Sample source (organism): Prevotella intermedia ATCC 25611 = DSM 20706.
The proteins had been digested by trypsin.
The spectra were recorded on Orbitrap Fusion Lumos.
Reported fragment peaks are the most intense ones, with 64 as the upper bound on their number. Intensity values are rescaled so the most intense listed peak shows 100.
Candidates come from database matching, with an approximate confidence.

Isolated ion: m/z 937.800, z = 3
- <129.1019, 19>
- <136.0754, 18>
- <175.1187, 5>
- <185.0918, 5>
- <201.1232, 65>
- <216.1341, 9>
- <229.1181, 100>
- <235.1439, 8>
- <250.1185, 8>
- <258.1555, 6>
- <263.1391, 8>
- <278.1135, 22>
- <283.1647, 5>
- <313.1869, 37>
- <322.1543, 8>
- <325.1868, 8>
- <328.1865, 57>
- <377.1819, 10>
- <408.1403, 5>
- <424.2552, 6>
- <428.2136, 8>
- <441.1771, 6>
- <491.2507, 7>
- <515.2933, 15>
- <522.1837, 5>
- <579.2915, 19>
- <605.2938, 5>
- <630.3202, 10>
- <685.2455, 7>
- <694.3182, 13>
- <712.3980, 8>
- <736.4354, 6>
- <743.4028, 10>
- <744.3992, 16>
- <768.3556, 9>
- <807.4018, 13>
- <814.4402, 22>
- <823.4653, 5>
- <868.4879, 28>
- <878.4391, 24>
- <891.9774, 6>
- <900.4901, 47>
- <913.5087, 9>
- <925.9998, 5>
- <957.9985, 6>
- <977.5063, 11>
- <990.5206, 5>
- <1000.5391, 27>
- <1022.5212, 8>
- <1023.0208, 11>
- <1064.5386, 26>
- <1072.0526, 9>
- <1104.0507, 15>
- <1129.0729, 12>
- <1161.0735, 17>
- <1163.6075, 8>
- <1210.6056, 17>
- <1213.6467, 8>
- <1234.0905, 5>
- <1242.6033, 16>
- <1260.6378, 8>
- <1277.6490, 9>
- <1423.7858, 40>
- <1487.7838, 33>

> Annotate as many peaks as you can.
mz,ion
136.0754,immonium Y
175.1187,y1+
185.0918,int PS
201.1232,a2+
216.1341,int SK
229.1181,b2+
235.1439,int VY-CO
250.1185,int YN-CO
258.1555,y2-CH4SO+
263.1391,int VY
278.1135,int YN
313.1869,int PSK
322.1543,y2+
325.1868,int PIN
328.1865,b3+
377.1819,int VYN
408.1403,int YED
424.2552,int PINV
428.2136,int DPSK
441.1771,int YNY
491.2507,b4+
515.2933,y4-CH4SO+
522.1837,int NYED
579.2915,y4+
605.2938,b5+
630.3202,y11-H2O++
694.3182,y5+
712.3980,y13-CH4SO++
743.4028,y6-CH4SO+
744.3992,y13++
768.3556,b6+
807.4018,y6+
814.4402,y7-CH4SO+
868.4879,y16-CH4SO++
878.4391,y7+
891.9774,y16-NH3++
900.4901,y16++
913.5087,y8-CH4SO+
925.9998,y17-CH4SO++
957.9985,y17++
977.5063,y8+
990.5206,y18-CH4SO++
1000.5391,y9-CH4SO+
1022.5212,y18++
1023.0208,y18++ 13C
1064.5386,y9+
1072.0526,y19-CH4SO++
1104.0507,y19++
1129.0729,y20-CH4SO++
1161.0735,y20++
1163.6075,y10+
1210.6056,y21-CH4SO++
1213.6467,y11-CH4SO+
1234.0905,y21-NH3++
1242.6033,y21++
1277.6490,y11+
1423.7858,y13-CH4SO+
1487.7838,y13+

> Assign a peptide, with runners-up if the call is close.
DIVYNYEDPSKPINVSVAIDKEM(ox)R
ID confidence: very high, 99%
Competing matches: none found